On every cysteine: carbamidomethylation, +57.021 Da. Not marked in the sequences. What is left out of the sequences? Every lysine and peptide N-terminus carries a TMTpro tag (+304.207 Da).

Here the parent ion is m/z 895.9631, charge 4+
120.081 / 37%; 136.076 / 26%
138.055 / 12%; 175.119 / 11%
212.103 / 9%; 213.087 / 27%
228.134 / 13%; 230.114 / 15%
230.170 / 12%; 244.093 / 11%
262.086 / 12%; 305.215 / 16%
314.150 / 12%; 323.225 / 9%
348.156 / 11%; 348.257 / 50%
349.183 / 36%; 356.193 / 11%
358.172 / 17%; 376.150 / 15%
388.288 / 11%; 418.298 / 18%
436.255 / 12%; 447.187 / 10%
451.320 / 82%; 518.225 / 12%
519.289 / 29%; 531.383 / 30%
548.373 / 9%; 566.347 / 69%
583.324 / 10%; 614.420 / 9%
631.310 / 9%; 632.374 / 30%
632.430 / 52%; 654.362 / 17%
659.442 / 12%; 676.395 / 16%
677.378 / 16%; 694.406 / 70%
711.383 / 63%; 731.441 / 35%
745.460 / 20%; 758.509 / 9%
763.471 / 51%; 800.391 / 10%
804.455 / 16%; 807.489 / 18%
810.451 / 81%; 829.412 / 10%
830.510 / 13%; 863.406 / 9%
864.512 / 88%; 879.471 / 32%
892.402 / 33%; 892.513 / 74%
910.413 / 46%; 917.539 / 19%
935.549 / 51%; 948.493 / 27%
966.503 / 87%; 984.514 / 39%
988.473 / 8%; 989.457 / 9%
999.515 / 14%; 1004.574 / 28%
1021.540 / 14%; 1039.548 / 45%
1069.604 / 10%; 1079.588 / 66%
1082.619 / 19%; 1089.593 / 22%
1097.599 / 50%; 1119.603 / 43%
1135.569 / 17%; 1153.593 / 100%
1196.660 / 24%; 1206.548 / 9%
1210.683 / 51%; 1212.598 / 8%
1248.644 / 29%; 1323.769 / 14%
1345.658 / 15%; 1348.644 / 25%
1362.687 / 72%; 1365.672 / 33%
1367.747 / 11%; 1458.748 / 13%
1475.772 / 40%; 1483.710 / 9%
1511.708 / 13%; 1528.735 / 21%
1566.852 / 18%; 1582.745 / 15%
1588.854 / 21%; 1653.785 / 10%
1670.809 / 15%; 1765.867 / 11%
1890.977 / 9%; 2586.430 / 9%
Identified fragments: 451.32: y(1) +K | 566.35: y(2) +D | 694.41: y(3) +Q | 807.49: y(4) +L | 864.51: y(5) +G | 935.55: y(6) +A | 1082.62: y(7) +F | 1196.66: y(8) +N | 418.30: b(1) +L | 531.38: b(2) +L | 632.43: b(3) +T | 763.47: b(4) +M | 892.51: b(5) +E | 1039.55: b(6) +M[Oxidation] | 1153.59: b(7) +N | 1365.67: b(9) +PD | 1528.74: b(10) +Y | 1670.81: b(12) +AA | 676.40: y(3)-H2O | 677.38: y(3)-NH3 | 917.54: y(6)-H2O | 614.42: b(3)-H2O | 745.46: b(4)-H2O | 1021.54: b(6)-H2O | 1089.59: b(7)-CH4SO | 1348.64: b(9)-NH3 | 1511.71: b(10)-NH3 | 1582.75: b(11)-NH3 | 1653.79: b(12)-NH3 | 1765.87: b(13)-H2O | 212.10: internal-NP | 213.09: internal-PD | 228.13: internal-LN | 230.11: internal-TQ | 244.09: internal-QD | 262.09: internal-M[Oxidation]N | 358.17: internal-TQQ | 376.15: internal-PDY | 447.19: internal-PDYA | 518.23: internal-PDYAA | 631.31: internal-PDYAAI | 120.08: immonium F | 136.08: immonium Y | 305.22: tag ion
Match: LLTMEM[Oxidation]NPDYAAITQQMLNFAGLQDK [secure]
Elemental formula: C145[13C]14H256N34[15N]4O48S3; Monoisotopic mass: 3579.8272 Da; Mass error: -1.1 ppm; Cleavages seen: 18 of 25; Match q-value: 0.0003; Source protein: Catechol O-methyltransferase (Comt, P22734); Location: 129-154; Neutral mass: 3579.823 Da; Order not shown by the fragments: P8-D9, I13-L18

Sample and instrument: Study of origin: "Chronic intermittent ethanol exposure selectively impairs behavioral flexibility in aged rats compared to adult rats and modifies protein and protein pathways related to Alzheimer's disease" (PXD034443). Species of origin: Rattus norvegicus. The sample: material: hippocampus; time: young adult (8 weeks old at start); tmt mix: ethanol gavage and water gavage rats; fraction: 15. Digestion was done with trypsin. Note that the instrument was Q Exactive HF.